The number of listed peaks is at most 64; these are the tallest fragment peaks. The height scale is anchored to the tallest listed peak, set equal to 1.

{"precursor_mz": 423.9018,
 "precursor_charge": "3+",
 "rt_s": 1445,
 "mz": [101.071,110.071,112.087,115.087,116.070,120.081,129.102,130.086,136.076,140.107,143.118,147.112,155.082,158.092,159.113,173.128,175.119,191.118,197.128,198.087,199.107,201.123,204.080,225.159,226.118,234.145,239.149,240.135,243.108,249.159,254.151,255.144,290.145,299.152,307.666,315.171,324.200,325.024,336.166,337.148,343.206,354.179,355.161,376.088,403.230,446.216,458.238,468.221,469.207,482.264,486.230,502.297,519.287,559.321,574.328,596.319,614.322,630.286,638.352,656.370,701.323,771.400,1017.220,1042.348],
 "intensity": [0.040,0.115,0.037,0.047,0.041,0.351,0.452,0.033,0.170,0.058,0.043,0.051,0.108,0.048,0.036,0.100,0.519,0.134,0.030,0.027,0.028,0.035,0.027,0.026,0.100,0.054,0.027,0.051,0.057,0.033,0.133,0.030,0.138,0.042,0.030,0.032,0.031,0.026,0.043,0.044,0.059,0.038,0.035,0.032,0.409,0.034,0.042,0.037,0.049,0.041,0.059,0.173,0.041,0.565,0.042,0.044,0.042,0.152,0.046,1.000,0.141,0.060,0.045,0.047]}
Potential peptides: unassigned
Precursor neutral mass: 1268.684 Da

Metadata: The digestion used trypsin. Spectra were acquired on Q Exactive HF.